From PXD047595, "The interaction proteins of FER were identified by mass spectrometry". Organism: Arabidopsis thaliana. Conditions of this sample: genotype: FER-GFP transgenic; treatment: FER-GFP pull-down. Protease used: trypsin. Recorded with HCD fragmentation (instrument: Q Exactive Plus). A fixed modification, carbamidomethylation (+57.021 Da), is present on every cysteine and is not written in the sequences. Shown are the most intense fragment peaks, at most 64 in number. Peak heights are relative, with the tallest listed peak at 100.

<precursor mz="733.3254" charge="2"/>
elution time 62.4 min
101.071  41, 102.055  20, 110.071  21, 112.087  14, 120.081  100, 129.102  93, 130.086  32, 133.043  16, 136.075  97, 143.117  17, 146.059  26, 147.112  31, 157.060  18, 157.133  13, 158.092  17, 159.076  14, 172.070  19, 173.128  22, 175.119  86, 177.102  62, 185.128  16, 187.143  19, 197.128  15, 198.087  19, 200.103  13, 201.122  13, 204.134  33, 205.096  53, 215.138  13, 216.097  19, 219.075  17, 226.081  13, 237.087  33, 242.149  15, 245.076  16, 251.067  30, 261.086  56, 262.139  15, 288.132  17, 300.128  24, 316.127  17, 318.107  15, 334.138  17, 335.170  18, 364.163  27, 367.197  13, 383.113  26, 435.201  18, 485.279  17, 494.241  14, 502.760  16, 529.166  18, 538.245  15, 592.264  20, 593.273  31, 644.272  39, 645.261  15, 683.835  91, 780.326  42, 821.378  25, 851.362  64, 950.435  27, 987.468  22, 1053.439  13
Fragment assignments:
120.081 immonium F
129.102 y1-H2O
101.071 immonium Q
130.086 y1-NH3
147.112 y1
300.128 b3
102.055 immonium E
172.070 b2
262.139 y2
538.245 y4
1053.439 y9
Plausible peptides:
#1 GNQLAEADEFEDK 65%
Observed mass: 1464.636 Da